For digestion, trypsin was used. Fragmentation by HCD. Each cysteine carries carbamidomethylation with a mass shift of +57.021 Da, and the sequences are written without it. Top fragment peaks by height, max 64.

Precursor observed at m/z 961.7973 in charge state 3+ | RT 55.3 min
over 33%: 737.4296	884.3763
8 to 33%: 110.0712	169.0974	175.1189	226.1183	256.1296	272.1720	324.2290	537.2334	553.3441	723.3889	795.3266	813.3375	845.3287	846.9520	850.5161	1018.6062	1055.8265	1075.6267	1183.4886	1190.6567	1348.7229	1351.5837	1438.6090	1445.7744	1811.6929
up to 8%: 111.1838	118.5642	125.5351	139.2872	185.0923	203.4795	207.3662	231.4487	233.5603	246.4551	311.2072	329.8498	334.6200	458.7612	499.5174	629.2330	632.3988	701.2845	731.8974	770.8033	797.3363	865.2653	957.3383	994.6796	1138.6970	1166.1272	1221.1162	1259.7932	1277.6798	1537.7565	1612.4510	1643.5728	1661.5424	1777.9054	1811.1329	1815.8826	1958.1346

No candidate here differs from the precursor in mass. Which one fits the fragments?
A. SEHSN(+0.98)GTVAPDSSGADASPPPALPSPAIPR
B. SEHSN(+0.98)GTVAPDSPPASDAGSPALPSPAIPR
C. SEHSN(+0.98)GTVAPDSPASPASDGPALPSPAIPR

SEHSN(+0.98)GTVAPDSPASPASDGPALPSPAIPR, labeled C.

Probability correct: 99%
Ions assigned: 175.1189 y1, 272.1720 y2, 553.3441 y5, 737.4296 y7, 850.5161 y8, 1018.6062 y10, 1075.6267 y11, 1190.6567 y12, 1277.6798 y13, 1348.7229 y14, 1445.7744 y15, 723.3889 y15²⁺, 813.3375 b8, 884.3763 b9, 1183.4886 b12, 1351.5837 b14, 1438.6090 b15, 795.3266 b8-H2O, 169.0974 int(AP), 185.0923 int(SP), 226.1183 int(GPA), 256.1296 int(SPA), 110.0712 imm. H